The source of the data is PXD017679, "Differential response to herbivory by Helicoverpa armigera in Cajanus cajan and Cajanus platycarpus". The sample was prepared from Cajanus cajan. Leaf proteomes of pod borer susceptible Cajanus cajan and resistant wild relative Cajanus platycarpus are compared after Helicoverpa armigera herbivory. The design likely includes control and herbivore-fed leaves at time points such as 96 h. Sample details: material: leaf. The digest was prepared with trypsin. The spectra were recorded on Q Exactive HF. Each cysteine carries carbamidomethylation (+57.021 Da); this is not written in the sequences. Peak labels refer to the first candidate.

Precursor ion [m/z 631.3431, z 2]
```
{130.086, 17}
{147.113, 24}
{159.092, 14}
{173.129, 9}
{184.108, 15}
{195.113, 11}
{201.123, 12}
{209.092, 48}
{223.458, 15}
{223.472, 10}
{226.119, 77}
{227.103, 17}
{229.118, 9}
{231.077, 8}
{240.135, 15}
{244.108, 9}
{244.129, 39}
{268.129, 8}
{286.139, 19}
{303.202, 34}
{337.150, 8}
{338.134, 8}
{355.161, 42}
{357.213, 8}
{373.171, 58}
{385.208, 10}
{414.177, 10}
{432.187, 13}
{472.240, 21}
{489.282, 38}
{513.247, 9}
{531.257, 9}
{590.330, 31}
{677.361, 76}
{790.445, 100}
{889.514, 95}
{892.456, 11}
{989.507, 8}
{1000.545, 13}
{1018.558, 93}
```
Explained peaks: 147.113 is y1 | 303.202 is y3 | 489.282 is y4 | 590.330 is y5 | 677.361 is y6 | 790.445 is y7 | 889.514 is y8 | 1018.558 is y9 | 244.129 is b2 | 373.171 is b3 | 472.240 is b4 | 130.086 is y1-NH3 | 1000.545 is y9-H2O | 226.119 is b2-H2O | 227.103 is b2-NH3 | 355.161 is b3-H2O | 173.129 is internal IS-CO | 201.123 is internal IS | 229.118 is internal EV | 244.108 is internal WG | 357.213 is internal KEV | 432.187 is internal STWG | 159.092 is imm W
Call: DKEVISTWGVK [99%]
Modifications: none
Formula: C57H92N14O18
Theoretical neutral mass: 1260.6714 Da
Precursor error: +0.2 ppm
Matched intensity: 79%
Backbone bonds with an ion: 8 of 10
Measured neutral mass: 1260.672 Da